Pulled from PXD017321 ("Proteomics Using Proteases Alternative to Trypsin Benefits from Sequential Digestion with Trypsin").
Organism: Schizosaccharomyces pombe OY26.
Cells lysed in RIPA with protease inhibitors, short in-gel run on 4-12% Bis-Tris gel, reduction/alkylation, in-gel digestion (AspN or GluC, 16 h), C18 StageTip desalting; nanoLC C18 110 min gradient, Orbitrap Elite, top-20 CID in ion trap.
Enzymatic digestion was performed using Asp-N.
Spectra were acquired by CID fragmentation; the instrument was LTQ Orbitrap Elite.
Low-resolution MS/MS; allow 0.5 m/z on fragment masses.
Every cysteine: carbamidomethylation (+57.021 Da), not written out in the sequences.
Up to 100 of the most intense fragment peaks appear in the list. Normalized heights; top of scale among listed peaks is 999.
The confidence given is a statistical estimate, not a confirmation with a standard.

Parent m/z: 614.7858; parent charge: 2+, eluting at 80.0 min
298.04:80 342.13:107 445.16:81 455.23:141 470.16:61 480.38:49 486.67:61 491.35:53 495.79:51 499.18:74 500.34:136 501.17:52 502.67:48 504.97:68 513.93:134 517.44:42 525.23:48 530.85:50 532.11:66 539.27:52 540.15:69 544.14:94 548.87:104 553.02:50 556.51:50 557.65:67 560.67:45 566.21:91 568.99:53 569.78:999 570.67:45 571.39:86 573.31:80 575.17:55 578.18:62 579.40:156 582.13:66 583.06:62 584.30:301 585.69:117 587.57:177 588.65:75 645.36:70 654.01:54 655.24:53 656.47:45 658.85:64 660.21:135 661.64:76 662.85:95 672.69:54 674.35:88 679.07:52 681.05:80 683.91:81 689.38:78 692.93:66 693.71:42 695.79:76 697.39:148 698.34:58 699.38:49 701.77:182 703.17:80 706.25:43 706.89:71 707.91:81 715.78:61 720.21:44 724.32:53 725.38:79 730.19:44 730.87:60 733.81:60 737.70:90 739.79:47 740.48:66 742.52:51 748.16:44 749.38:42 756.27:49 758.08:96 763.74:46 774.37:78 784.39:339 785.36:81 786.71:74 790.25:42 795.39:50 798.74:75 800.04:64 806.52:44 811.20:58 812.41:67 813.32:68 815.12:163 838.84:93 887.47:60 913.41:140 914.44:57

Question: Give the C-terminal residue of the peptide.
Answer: Glutamate, symbol E.

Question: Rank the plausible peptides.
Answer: DSLESLELGHE - very strong, 99%

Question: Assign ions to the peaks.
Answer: 784.39 = y7; 584.30 = y5; 697.39 = y6; 455.23 = y4; 913.41 = y8; 513.93 = y9 2+; 342.13 = y3; 785.36 = y7 isotope; 445.16 = b4; 774.37 = b7; 645.36 = b6; 887.47 = b8; 698.34 = y6 isotope; 914.44 = y8 isotope

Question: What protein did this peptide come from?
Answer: Probable ubiquitin carboxyl-terminal hydrolase 12 (ubp12, O60079), residues 658 to 668.

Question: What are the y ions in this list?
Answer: y3, y4, y5, y6, y7, y8 and y9.